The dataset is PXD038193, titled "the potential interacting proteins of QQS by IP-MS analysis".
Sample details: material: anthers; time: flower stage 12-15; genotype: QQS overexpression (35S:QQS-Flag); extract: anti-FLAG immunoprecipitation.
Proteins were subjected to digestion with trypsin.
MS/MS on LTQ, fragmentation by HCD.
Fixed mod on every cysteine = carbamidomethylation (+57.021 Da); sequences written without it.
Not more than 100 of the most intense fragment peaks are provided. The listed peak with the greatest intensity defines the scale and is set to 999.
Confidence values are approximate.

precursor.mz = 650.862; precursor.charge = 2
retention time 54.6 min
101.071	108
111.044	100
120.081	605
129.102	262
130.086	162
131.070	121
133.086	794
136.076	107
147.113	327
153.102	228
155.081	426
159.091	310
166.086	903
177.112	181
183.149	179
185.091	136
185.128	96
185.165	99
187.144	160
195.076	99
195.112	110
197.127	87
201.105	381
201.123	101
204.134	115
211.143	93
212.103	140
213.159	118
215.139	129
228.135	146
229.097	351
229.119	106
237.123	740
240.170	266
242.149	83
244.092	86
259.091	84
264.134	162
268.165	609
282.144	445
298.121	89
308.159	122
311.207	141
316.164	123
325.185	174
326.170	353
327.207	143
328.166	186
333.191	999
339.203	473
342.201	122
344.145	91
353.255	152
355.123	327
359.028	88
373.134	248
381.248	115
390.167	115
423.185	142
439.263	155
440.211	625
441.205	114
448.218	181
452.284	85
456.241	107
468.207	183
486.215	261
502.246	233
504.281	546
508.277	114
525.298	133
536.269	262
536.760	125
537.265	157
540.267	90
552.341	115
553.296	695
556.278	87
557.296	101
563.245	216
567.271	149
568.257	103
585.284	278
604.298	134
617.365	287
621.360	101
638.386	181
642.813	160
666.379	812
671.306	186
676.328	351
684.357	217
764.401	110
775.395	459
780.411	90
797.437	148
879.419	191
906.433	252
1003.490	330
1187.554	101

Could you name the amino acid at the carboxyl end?
Phenylalanine (F).

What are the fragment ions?
166.086 [y(1)]; 237.123 [y(2)]; 504.281 [y(5)]; 617.365 [y(6)]; 259.091 [b(2)]; 373.134 [b(3)]; 486.215 [b(4)]; 585.284 [b(5)]; 684.357 [b(6)]; 797.437 [b(7)]; 355.123 [b(3)-H2O]; 468.207 [b(4)-H2O]; 567.271 [b(5)-H2O]; 568.257 [b(5)-NH3]; 780.411 [b(7)-NH3]; 242.149 [int. GIA]; 268.165 [int. LPG]; 339.203 [int. PGIA]; 381.248 [int. LPGI]; 456.241 [int. ENLV]; 120.081 [Imm-F]

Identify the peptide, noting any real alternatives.
1) EENLVVLPGIAF (0.99)